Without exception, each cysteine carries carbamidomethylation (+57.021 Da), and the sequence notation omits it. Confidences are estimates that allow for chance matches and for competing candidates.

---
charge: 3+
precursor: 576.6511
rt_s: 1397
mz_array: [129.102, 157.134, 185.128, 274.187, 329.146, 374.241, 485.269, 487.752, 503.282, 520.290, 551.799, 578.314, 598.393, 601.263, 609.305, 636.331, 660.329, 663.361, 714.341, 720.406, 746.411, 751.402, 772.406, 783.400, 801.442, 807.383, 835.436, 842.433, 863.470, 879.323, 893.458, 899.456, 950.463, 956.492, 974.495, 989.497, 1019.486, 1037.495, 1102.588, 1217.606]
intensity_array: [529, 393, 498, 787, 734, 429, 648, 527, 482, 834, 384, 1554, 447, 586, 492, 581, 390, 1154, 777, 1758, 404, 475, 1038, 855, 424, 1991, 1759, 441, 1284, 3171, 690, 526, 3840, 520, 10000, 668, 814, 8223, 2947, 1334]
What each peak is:
m/z 374.241: y4
m/z 503.282: y5
m/z 974.495: y9
m/z 487.752: y9++
m/z 1102.588: y10
m/z 551.799: y10++
m/z 772.406: y14++
m/z 185.128: b2
m/z 129.102: y1-H2O
m/z 485.269: y5-H2O
m/z 956.492: y9-H2O
m/z 663.361: y12-H2O++
m/z 157.134: a2
m/z 329.146: int. AEQ
m/z 601.263: int. PCTLE
Leading candidate: LAAEQIKPCTLELGGK [0.90]
Modified residues: only the fixed ones; Elemental formula: C75H130N20O24S; Precursor error: +1.6 ppm; Intensity explained: 38%; Backbone bonds with an ion: 5 of 15; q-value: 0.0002; Source protein: Aldehyde dehydrogenase domain-containing protein (PPAR00522_LOCUS17301, A0A7S0VE95); Position in protein: 309-324; Observed mass: 1726.931 Da

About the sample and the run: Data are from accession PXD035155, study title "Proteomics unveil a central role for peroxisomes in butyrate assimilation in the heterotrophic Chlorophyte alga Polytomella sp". Sample origin: Polytomella sp. SAG 198.80. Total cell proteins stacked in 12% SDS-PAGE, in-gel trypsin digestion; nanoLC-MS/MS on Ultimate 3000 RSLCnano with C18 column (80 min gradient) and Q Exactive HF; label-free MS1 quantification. The sample: strain: SAG 198.80; material: cells; medium: HBP medium with butyrate (1 gC/L); time: exponential growth phase. The sample was digested using trypsin. Measured on Q Exactive HF.